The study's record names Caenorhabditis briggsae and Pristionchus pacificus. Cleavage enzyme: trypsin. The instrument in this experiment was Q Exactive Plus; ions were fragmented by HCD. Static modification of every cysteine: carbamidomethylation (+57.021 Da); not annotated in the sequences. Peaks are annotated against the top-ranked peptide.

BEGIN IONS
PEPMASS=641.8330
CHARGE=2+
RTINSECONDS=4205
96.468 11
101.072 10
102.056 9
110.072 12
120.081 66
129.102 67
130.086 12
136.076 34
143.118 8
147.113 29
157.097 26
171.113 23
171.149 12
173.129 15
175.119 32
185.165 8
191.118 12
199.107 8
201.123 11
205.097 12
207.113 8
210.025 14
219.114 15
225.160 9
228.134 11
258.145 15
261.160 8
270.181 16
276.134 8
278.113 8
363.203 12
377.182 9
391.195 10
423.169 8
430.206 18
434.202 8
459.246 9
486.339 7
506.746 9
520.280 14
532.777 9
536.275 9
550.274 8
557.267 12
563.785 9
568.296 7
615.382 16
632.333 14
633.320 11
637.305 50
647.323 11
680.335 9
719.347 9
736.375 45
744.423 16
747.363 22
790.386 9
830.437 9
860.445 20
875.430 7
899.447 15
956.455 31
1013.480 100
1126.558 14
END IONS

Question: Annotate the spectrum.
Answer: y1 at 175.119, y4 at 550.274, y5 at 637.305, y6 at 736.375, y8 at 956.455, y9 at 1013.480, y10 at 1126.558, y10^2+ at 563.785, b2 at 157.097, b3 at 270.181, y6-NH3 at 719.347, a2 at 129.102, prec-NH3^2+ at 633.320, IG-CO internal at 143.118, IG internal at 171.113, IGG internal at 228.134, GGY internal at 278.113, GGYV internal at 377.182, IGGY internal at 391.195, immonium F at 120.081, immonium Y at 136.076

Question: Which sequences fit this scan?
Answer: GVIGGYVSNFNR - firm, 99%

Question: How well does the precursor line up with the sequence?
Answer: The calculated m/z comes out at 641.8306, for an error of +3.8 ppm.

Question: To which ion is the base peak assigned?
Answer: That peak, m/z 1013.480, is y9: the last 9 residues (GGYVSNFNR), charge 1+.

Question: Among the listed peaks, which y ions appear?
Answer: y1, y4, y5, y6, y8, y9 and y10.